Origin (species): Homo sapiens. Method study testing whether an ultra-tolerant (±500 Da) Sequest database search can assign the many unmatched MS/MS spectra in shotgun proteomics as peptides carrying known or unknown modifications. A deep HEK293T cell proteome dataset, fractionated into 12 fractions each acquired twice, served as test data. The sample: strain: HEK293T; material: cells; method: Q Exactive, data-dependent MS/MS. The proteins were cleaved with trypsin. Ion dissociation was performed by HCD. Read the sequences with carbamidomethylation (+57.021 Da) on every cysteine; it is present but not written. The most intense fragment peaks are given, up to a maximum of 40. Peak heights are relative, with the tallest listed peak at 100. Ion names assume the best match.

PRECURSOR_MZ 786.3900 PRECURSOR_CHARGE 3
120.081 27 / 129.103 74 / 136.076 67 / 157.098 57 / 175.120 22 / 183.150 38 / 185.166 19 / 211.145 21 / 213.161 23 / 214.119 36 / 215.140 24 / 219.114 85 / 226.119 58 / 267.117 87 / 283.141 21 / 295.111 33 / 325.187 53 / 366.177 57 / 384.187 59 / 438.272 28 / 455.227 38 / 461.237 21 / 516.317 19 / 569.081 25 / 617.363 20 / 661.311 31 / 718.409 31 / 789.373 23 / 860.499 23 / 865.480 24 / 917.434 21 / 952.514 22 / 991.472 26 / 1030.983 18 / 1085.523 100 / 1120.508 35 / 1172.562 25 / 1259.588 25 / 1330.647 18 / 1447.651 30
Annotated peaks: y4 461.24, y6 661.31, y7 789.37, y8 917.43, y10 1085.52, y11 1172.56, y12 1259.59, b1 157.10, b2 214.12, b3-H2O 283.14, b4-H2O 384.19, b5-H2O 455.23, a1 129.10, int(PQV) 325.19, int(PQVL) 438.27
Sequences that fit:
1) [Carbamyl]-LGSTAPQVLSTSSPAQQAENEAK | 0.90
Modifications: carbamylation on the N-terminus | Elemental formula: C97H161N29O39 | Theoretical neutral mass: 2356.1506 Da | Neutral mass: 2356.148 Da | Order taken from the database: S3-T11, P14-A15, A18-E19, N20-K23